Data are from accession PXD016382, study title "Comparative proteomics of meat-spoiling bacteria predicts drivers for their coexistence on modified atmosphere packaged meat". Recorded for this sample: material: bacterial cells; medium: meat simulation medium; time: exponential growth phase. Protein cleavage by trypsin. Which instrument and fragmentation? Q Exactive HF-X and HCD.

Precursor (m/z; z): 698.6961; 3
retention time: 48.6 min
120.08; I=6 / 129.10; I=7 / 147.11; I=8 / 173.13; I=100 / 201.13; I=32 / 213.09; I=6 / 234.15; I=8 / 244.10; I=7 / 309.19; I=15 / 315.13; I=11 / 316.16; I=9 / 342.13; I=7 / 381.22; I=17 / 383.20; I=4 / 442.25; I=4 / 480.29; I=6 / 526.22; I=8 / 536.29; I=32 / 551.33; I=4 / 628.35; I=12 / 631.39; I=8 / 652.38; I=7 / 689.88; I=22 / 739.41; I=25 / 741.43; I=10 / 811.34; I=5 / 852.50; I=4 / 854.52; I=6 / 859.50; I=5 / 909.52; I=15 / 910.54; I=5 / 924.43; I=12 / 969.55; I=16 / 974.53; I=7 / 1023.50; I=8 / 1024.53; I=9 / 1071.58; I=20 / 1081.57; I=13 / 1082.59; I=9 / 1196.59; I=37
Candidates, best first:
* SFM[+15.9949]DKGELVPDEVTNGIVK (90%)
Theoretical neutral mass: 2093.0351 Da
Intensity explained: 23%
Bonds covered: 7 of 18
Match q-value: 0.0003
Species: Carnobacterium divergens
Order taken from the database: S1-E7, E12-V13, T14-V18
Fragment matches:
* 120.08 = immonium F
* 129.10 = y1-H2O
* 147.11 = y1
* 342.13 = internal PDE
* 536.29 = y10++
* 631.39 = y6
* 811.34 = b7
* 859.50 = y8
* 924.43 = b8
* 974.53 = y9
* 1023.50 = b9
* 1071.58 = y10
Probable second peptide in the scan: SIDGDGLSTAVFSK, charge 2, m/z 698.86; its peaks: b2 201.13, y2 234.15, b3 316.16, y3 381.22, y4 480.29, y5 551.33, y6 652.38, y7 739.41, y8 852.50, y9 909.52, y11 1081.57, y12 1196.59